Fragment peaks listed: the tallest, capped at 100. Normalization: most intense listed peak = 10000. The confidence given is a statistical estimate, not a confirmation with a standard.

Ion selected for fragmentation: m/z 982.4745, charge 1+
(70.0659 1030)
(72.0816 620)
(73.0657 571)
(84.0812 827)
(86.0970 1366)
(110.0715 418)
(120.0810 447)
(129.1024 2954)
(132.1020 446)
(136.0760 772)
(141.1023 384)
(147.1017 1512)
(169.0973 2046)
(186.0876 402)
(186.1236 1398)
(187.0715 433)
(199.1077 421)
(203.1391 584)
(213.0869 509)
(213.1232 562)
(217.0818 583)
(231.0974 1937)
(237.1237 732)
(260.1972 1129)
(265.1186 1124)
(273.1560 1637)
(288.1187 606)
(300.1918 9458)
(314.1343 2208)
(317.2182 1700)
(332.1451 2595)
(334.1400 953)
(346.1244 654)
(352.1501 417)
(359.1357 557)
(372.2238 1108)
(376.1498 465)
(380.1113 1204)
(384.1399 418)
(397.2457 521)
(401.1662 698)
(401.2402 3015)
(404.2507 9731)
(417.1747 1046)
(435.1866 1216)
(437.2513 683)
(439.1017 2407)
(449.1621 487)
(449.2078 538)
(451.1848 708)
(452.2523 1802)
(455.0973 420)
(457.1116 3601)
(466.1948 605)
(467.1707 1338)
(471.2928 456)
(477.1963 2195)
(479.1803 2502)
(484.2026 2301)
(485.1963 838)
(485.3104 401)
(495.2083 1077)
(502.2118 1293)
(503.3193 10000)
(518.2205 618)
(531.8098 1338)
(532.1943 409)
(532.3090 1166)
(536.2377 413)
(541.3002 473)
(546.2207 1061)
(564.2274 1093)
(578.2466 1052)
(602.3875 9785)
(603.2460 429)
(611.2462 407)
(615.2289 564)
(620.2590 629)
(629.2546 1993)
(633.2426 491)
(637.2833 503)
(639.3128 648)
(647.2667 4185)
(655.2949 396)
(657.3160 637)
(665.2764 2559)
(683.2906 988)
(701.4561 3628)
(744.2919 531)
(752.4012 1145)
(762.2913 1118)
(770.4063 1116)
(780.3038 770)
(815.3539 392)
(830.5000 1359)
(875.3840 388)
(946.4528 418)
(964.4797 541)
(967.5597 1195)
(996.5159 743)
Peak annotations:
132.1020: y1
203.1391: y2
300.1918: y3
401.2402: y4
231.0974: b2
332.1451: b3
495.2083: b4
683.2906: b6
477.1963: b4-H2O
564.2274: b5-H2O
665.2764: b6-H2O
655.2949: a6
334.1400: internal TYS-H2O
352.1501: internal TYS
70.0659: immonium P
86.0970: immonium L/I
136.0760: immonium Y
Peptide matches:
- TETYSTPAL: near certain, 99%
Molecular formula: C43H67N9O17
Calculated monoisotopic mass: 981.4655 Da
Precursor mass error: +1.8 ppm
Cleavages seen: 7 of 8
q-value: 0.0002
From protein: Mothers against decapentaplegic homolog 4 (SMAD4, Q13485)
Protein positions: 192-200
Observed mass: 981.467 Da

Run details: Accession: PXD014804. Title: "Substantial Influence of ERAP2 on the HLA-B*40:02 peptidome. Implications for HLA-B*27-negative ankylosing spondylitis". This one is from Homo sapiens. No digest: the peptides were measured without adding a protease. The fragmentation method was HCD, and the measurements were made on Q Exactive.